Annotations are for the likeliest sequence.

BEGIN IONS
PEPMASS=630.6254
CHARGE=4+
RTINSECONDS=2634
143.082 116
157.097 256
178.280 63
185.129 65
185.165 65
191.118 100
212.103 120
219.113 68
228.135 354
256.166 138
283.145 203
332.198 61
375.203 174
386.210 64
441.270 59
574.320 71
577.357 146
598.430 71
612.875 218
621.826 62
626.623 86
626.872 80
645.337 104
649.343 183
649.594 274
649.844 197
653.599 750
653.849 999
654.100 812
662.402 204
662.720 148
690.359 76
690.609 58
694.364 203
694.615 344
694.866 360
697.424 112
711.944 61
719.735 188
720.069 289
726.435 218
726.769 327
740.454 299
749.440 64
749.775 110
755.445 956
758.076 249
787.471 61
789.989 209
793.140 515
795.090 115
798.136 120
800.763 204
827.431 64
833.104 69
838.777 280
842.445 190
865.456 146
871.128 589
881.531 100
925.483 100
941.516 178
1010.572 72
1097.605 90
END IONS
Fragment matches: 598.430 y5, 577.357 y11(2+), 612.875 y12(2+) +A, 711.944 y14(2+) +VV, 740.454 y15(2+) +G, 789.989 y16(2+) +V, 697.424 y21(3+), 726.435 y22(3+) +S, 755.445 y23(3+) +S, 793.140 y24(3+) +I, 143.082 b1 +[Carbamyl]-V, 256.166 b2 +I, 386.210 b7(2+), 842.445 b8 +A, 941.516 b9 +V, 1097.605 b11 +VG, 228.135 VAG internal, 726.769 y22(3+) iso1
Match: [Carbamyl]-VISSANRAVVGVVAGGGRIDKPILK [80%]
Precursor neutral mass: 2518.472 Da

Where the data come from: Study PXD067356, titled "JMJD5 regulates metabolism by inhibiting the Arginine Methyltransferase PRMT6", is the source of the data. Species listed for the study: Homo sapiens and Mus musculus. Proteolysis: trypsin. How were the spectra acquired? On Orbitrap Fusion Lumos, using HCD.